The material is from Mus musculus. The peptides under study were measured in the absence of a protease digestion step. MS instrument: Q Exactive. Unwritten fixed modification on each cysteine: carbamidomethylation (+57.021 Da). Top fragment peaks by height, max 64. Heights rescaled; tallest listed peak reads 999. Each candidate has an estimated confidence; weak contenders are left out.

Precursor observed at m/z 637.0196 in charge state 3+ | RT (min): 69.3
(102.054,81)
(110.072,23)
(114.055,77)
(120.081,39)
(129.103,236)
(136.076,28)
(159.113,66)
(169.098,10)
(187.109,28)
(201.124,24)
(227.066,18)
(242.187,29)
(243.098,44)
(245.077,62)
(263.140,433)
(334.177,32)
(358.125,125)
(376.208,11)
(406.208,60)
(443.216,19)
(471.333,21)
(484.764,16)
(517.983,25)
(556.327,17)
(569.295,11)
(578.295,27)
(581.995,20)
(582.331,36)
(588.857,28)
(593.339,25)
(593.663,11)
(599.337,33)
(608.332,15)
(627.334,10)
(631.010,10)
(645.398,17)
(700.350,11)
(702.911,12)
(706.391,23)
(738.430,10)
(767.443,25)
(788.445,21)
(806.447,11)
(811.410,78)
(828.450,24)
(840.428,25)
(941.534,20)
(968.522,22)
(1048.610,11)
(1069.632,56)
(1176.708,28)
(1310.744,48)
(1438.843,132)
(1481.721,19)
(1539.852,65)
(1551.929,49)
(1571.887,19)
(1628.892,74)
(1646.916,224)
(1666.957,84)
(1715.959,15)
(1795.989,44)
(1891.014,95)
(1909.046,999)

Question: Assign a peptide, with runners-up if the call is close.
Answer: [+42.0106]-AEDIKTKIKNYKTAPF
Reliability: 0.99

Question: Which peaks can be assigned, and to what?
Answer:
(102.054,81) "Imm-E"
(110.072,23) "n/a"
(114.055,77) "b_1"
(120.081,39) "Imm-F"
(129.103,236) "n/a"
(136.076,28) "Imm-Y"
(159.113,66) "n/a"
(169.098,10) "int. AP"
(187.109,28) "n/a"
(201.124,24) "n/a"
(227.066,18) "int. ED-H2O"
(242.187,29) "int. IK"
(243.098,44) "b_2"
(245.077,62) "int. ED"
(263.140,433) "y_2"
(334.177,32) "y_3"
(358.125,125) "b_3"
(376.208,11) "n/a"
(406.208,60) "int. KNY"
(443.216,19) "n/a"
(471.333,21) "int. IKTK"
(484.764,16) "y_8^2+"
(517.983,25) "y_13^3+"
(556.327,17) "y_14^3+"
(569.295,11) "n/a"
(578.295,27) "n/a"
(581.995,20) "n/a"
(582.331,36) "n/a"
(588.857,28) "n/a"
(593.339,25) "n/a"
(593.663,11) "n/a"
(599.337,33) "y_15^3+"
(608.332,15) "n/a"
(627.334,10) "n/a"
(631.010,10) "n/a"
(645.398,17) "n/a"
(700.350,11) "b_6"
(702.911,12) "n/a"
(706.391,23) "n/a"
(738.430,10) "n/a"
(767.443,25) "n/a"
(788.445,21) "b_13^2+"
(806.447,11) "n/a"
(811.410,78) "n/a"
(828.450,24) "b_7"
(840.428,25) "y_7"
(941.534,20) "b_8"
(968.522,22) "y_8"
(1048.610,11) "n/a"
(1069.632,56) "b_9"
(1176.708,28) "n/a"
(1310.744,48) "y_11"
(1438.843,132) "y_12"
(1481.721,19) "n/a"
(1539.852,65) "n/a"
(1551.929,49) "y_13"
(1571.887,19) "n/a"
(1628.892,74) "b_14-H2O"
(1646.916,224) "b_14"
(1666.957,84) "y_14"
(1715.959,15) "n/a"
(1795.989,44) "y_15"
(1891.014,95) "n/a"
(1909.046,999) "p"